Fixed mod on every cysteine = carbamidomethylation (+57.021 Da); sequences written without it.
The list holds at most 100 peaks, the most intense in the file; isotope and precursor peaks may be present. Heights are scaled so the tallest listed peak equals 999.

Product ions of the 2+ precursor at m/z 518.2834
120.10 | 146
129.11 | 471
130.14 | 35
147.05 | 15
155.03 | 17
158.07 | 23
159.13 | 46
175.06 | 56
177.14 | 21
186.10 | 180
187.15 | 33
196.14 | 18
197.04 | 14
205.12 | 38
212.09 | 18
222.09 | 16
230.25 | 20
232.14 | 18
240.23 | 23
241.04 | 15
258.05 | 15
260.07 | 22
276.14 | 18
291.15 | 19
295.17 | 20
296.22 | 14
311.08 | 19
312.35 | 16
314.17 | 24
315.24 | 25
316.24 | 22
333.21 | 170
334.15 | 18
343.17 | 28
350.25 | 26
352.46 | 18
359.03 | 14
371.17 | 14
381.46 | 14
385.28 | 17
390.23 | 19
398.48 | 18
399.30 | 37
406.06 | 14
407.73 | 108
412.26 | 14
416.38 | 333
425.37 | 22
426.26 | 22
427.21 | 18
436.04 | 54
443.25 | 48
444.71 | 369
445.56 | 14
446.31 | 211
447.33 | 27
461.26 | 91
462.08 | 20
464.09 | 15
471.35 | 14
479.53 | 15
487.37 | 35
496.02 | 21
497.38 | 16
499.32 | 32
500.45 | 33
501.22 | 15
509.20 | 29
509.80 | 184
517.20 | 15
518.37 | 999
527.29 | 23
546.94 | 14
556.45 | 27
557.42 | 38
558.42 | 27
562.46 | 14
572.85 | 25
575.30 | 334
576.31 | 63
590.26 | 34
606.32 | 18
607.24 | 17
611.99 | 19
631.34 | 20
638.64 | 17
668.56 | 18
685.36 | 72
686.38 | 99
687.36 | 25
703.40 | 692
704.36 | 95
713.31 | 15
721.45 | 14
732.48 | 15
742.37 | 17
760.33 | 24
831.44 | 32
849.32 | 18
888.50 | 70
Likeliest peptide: FGKQELGTR
Conf.: confident
Next best: nothing close
Chemical formula: C45H74N14O14
Monoisotopic mass: 1034.5509 Da
Error: +1.3 ppm
Bonds covered: 7 of 8
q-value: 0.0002
Protein: Energy-dependent translational throttle protein EttA (ettA, A0A147J373)
Interpreted peaks: y1-17 = 158.07; y1 = 175.06; a2 = 177.14; b2 = 205.12; y2 = 276.14; y3 or b3 = 333.21; y7-18(2+) or y7-17(2+) = 407.73; y7(2+) = 416.38; b4-18 = 443.25; y8(2+) = 444.71; y4 = 446.31; y4+i = 447.33; b4 = 461.26; b4+i = 462.08; y5 = 575.30; y5+i = 576.31; b5 = 590.26; b6-17 or y6-17 = 686.38; y6 = 703.40; y6+i = 704.36; b7-18 = 742.37; b7 = 760.33; y7 = 831.44; y8 = 888.50

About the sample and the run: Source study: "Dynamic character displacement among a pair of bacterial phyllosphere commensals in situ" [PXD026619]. Organisms in this study: Rhizobium sp. Leaf68 and Sphingomonas sp. Leaf257. Proteins were subjected to digestion with trypsin. Fragmentation was carried out by HCD, with Orbitrap Fusion as the instrument. MS2 resolution: low (0.5 m/z tolerance).